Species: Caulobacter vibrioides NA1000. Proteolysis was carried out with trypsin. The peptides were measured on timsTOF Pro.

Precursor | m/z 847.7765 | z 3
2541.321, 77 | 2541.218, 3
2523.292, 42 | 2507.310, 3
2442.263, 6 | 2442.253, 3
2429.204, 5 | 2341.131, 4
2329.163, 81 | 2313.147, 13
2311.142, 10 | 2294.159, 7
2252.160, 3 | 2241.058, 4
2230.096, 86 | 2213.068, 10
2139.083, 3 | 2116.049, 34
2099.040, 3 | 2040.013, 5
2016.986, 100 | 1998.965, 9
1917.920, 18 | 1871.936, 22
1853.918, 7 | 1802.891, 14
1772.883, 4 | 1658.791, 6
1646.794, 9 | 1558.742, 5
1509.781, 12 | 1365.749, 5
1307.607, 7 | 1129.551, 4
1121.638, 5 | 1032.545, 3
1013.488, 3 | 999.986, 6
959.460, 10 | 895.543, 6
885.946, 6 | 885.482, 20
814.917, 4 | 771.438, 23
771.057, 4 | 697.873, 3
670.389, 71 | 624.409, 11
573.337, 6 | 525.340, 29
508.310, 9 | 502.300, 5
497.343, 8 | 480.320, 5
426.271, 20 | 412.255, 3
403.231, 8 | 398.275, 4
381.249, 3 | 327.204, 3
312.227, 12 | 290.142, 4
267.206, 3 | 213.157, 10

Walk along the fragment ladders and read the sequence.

A neutral mass of 2540.308 Da follows from the precursor at m/z 847.7765 with charge 3+.

Stepping through the y ions from the C-terminus, beginning from water plus a proton (19.018):
y2 290.142: +271.124 = possibly D + R (order not shown)
y3 403.231: +113.089 = L/I
y4 502.300: +99.069 = V
y5 573.337: +71.037 = A
y6 670.389: +97.052 = P
y7 771.438: +101.049 = T
y8 885.482: +114.044 = N
y9 1032.545: +147.063 = F
y11 1307.607: +275.062 = possibly C(+57.02) + D (order not shown)
y(n) 1646.794: +339.187 = a stretch of undetermined residues
y(n) 1802.891: +156.097 = R
y(n) 1917.920: +115.029 = D
y(n) 2016.986: +99.066 = V
y(n) 2116.049: +99.063 = V
y(n) 2230.096: +114.047 = N
y(n) 2329.163: +99.067 = V
y(n) 2442.253: +113.090 = L/I
Interval from the last y ion to the full peptide (MH+): 99.06 = V

For the b series, read from the N-terminus and start from a proton (1.007):
b2 213.157: +212.150 = possibly L/I + V (order not shown)
b3 312.227: +99.070 = V
b4 426.271: +114.044 = N
b5 525.340: +99.069 = V
b6 624.409: +99.069 = V
b8 895.543: +271.134 = possibly D + R (order not shown)
b10 1121.638: +226.095 = possibly E + P (order not shown)
b(n) 1509.781: +388.143 = a stretch of undetermined residues
b(n) 1871.936: +362.155 = a stretch of undetermined residues
b(n) 2040.013: +168.077 = possibly A + P (order not shown)
b(n) 2139.083: +99.070 = V
b(n) 2252.160: +113.077 = L/I
Last b ion to whole peptide (MH+, less water): 271.14 = possibly D + R (order not shown)

From b 1121.638, y 1307.607 and the neutral mass: 113.08 = L/I

These singly charged ions give only part of the sequence: VLVNVVDR<gap 226.095>L<gap 275.062>FNTPAVL<gap 271.124>. Read L as L or I.

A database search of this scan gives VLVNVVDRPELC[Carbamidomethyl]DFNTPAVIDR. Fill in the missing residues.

The gap of 226.095 is PE, calculated 226.095.
The gap of 275.062 is C[Carbamidomethyl]D, calculated 275.058.
The gap of 271.124 is DR, calculated 271.128.
The peptide's calculated mass is 2540.306 Da.

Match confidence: 99%
Annotation:
| m/z | ion |
|---|---|
| 290.142 | y2 |
| 403.231 | y3 |
| 502.300 | y4 |
| 573.337 | y5 |
| 670.389 | y6 |
| 771.438 | y7 |
| 885.482 | y8 |
| 1032.545 | y9 |
| 1307.607 | y11 |
| 1646.794 | y14 |
| 1802.891 | y15 |
| 1917.920 | y16 |
| 959.460 | y16++ |
| 2016.986 | y17 |
| 2116.049 | y18 |
| 2230.096 | y19 |
| 2329.163 | y20 |
| 2442.253 | y21 |
| 213.157 | b2 |
| 312.227 | b3 |
| 426.271 | b4 |
| 525.340 | b5 |
| 624.409 | b6 |
| 895.543 | b8 |
| 1121.638 | b10 |
| 697.873 | b12++ |
| 1509.781 | b13 |
| 885.946 | b15++ |
| 1871.936 | b16 |
| 2040.013 | b18 |
| 2139.083 | b19 |
| 2252.160 | b20 |
| 1998.965 | y17-H2O |
| 999.986 | y17-H2O++ |
| 2099.040 | y18-NH3 |
| 2213.068 | y19-NH3 |
| 2311.142 | y20-H2O |
| 508.310 | b5-NH3 |
| 1853.918 | b16-H2O |
| 398.275 | a4 |
| 497.343 | a5 |
| 2541.321 | parent |
| 327.204 | int(LVN) |
| 381.249 | int(PAVI) |
| 412.255 | int(VNVV) |